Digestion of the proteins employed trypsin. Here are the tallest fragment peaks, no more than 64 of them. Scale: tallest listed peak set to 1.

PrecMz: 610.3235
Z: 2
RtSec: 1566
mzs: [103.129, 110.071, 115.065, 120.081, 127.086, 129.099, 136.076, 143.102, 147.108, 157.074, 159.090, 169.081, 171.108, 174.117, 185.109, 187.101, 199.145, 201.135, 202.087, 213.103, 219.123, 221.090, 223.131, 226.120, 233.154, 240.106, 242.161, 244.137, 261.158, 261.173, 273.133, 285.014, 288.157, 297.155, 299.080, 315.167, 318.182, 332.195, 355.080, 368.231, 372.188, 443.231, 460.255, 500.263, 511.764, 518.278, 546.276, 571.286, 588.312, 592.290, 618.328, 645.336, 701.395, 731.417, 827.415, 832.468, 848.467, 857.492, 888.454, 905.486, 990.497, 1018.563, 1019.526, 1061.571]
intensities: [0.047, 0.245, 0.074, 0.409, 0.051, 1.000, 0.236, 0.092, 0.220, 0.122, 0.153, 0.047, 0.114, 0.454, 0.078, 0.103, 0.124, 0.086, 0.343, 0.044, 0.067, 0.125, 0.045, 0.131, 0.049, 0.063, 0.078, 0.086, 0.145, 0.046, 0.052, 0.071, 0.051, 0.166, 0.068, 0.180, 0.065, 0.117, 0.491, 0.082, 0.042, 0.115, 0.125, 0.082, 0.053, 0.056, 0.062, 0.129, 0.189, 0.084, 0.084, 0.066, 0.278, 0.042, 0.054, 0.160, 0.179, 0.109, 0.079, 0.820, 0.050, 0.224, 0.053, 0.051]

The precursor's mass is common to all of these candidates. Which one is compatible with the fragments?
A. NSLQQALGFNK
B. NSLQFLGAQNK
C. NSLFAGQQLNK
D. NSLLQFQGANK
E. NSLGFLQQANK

E; NSLGFLQQANK. Matched b and y ions per candidate: 6 for A, 6 for B, 4 for C, 6 for D and 11 for E.

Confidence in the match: near certain, 99%
Annotation:
120.081	immonium F
261.158	y2
297.155	b3-H2O
315.167	b3
318.182	int(LGF)
332.195	y3
372.188	b4
443.231	y4-NH3
460.255	y4
571.286	y5-NH3
588.312	y5
701.395	y6
848.467	y7
888.454	b8
905.486	y8
1018.563	y9